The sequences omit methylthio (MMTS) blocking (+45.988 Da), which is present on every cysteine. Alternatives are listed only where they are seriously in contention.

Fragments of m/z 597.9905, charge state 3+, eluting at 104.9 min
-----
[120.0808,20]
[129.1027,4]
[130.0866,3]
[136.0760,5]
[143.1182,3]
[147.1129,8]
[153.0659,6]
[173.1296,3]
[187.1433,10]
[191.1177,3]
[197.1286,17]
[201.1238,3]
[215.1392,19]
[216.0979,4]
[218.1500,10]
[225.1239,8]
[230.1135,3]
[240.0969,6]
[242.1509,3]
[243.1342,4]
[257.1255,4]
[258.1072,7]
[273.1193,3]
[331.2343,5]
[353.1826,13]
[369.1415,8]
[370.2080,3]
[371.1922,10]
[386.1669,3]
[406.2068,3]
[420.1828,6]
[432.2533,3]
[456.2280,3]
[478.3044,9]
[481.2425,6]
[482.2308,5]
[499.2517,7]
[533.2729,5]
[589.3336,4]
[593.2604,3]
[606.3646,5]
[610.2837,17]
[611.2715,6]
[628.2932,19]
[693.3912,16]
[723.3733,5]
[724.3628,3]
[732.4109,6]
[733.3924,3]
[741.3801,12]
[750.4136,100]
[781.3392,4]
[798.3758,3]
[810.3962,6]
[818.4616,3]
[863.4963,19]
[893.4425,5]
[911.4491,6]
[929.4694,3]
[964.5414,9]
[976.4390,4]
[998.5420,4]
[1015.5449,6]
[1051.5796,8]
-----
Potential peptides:
- ELQQELSTLGSQFLAK (confident)
PTMs: none
Chemical formula: C79H130N20O27
From protein: Alpha hemoglobin stabilizing protein (Ahsp, F7F635)
Location: 225-240
Residues whose order the peaks leave open: E1-L2
Identified fragments: 147.1129 is y(1); 218.1500 is y(2); 331.2343 is y(3); 478.3044 is y(4); 606.3646 is y(5); 693.3912 is y(6); 750.4136 is y(7); 863.4963 is y(8); 432.2533 is y(8)^2; 964.5414 is y(9); 1051.5796 is y(10); 243.1342 is b(2); 371.1922 is b(3); 499.2517 is b(4); 628.2932 is b(5); 741.3801 is b(6); 929.4694 is b(8); 129.1027 is y(1)-H2O; 130.0866 is y(1)-NH3; 201.1238 is y(2)-NH3; 589.3336 is y(5)-NH3; 732.4109 is y(7)-H2O; 733.3924 is y(7)-NH3; 225.1239 is b(2)-H2O; 353.1826 is b(3)-H2O; 481.2425 is b(4)-H2O; 482.2308 is b(4)-NH3; 610.2837 is b(5)-H2O; 611.2715 is b(5)-NH3; 723.3733 is b(6)-H2O; 810.3962 is b(7)-H2O; 911.4491 is b(8)-H2O; 215.1392 is a(2); 216.0979 is int. SQ; 230.1135 is int. QE-CO; 240.0969 is int. QE-H2O; 242.1509 is int. LQ; 257.1255 is int. QQ; 258.1072 is int. QE; 273.1193 is int. GSQ; 370.2080 is int. LQQ; 386.1669 is int. QQE; 120.0808 is imm. F

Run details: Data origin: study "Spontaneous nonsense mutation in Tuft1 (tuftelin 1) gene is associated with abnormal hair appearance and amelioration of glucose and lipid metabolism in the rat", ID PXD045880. The sample under study is from Rattus norvegicus. Sample details: strain: BXH6 recombinant inbred; material: liver; genotype: wild type. Digestion: trypsin. Spectra were recorded on Orbitrap Exploris 480 using HCD fragmentation.